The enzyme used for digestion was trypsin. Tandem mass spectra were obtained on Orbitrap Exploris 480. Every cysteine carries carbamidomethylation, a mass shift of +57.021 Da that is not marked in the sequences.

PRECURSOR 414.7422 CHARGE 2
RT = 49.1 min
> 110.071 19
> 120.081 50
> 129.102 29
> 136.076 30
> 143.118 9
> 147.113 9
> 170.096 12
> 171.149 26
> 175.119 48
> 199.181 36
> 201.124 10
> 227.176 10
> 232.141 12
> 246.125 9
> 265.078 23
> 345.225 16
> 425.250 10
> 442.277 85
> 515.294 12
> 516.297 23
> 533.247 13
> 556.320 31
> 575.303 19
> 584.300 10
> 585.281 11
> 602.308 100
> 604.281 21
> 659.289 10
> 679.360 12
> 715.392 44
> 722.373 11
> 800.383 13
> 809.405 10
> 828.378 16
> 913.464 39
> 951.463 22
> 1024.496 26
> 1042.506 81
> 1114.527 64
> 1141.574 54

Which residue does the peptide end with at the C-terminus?
Arginine, R.

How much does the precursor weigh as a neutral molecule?
827.470 Da, from (m/z − 1.00728) × 2.

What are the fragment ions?
175.12 y1, 199.18 a2, 227.18 b2, 345.23 y3, 425.25 y4-17, 442.28 y4, 585.28 y5-17, 602.31 y5, 715.39 y6

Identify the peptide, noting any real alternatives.
ILCPGLR
Assignment confidence: 99%

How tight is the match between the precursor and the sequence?
Calculated m/z 414.7416 implies an error of +1.3 ppm.